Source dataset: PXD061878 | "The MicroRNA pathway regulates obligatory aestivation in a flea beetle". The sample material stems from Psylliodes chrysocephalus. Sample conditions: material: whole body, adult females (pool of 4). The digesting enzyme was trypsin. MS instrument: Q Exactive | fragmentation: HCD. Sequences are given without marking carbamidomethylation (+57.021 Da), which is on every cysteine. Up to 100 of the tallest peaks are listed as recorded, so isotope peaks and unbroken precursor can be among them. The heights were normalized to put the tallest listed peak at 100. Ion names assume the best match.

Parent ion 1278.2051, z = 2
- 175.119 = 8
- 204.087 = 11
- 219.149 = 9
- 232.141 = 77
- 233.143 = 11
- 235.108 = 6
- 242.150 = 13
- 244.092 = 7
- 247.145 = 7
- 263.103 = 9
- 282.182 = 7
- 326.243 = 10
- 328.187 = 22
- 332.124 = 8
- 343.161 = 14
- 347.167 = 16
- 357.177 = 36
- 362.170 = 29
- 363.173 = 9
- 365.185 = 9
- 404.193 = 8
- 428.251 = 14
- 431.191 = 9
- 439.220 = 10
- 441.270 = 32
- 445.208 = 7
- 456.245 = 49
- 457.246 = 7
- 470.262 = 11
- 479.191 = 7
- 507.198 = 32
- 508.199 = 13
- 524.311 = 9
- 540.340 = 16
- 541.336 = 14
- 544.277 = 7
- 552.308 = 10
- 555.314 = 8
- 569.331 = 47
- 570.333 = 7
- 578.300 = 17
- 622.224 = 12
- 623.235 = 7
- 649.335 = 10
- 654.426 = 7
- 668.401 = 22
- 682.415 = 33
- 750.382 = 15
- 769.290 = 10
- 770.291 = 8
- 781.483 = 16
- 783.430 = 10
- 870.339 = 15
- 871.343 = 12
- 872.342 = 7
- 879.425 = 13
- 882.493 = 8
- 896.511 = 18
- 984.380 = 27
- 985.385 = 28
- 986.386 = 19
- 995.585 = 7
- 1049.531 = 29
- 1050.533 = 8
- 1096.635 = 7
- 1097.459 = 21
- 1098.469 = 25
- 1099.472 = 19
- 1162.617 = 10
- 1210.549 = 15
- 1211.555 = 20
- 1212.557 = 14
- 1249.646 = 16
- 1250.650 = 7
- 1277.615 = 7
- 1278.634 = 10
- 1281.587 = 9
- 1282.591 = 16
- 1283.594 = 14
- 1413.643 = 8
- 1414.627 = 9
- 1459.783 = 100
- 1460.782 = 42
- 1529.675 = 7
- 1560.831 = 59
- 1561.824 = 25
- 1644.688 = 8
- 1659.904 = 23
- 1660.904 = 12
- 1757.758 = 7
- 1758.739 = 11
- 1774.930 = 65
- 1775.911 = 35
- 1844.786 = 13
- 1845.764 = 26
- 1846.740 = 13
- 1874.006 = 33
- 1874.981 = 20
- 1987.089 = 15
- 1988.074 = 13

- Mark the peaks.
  {"365.185": "y3", "578.300": "y6", "649.335": "y7", "750.382": "y8", "879.425": "y9", "1049.531": "y11", "1162.617": "y12", "1249.646": "y13", "1459.783": "y15", "1560.831": "y16", "1659.904": "y17", "1774.930": "y18", "1874.006": "y19", "1987.089": "y20", "242.150": "b2", "357.177": "b3", "456.245": "b4", "569.331": "b5", "682.415": "b6", "781.483": "b7", "896.511": "b8", "995.585": "b9", "1096.635": "b10", "439.220": "b4-NH3", "552.308": "b5-NH3", "428.251": "a4", "541.336": "a5", "244.092": "int. QD", "326.243": "int. VLL", "328.187": "int. DVL", "343.161": "int. QDV", "441.270": "int. DVLL", "457.246": "b4 iso1", "570.333": "b5 iso1", "1050.533": "y11 iso1", "1250.650": "y13 iso1", "1460.782": "y15 iso1", "1561.824": "y16 iso1", "1660.904": "y17 iso1"}

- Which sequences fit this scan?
  1. IQDVLLVDVTPLSLGIETAGGVMSK: 99%

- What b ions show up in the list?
  b2, b3, b4, b5, b6, b7, b8, b9 and b10.

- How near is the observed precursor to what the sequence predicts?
  Theory gives m/z 1278.2037; the error is then +1.1 ppm.

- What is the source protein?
  Heat shock protein 70 (PSYICH_LOCUS95, A0A9P0CH00), residues 389 to 413.

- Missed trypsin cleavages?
  Zero missed sites.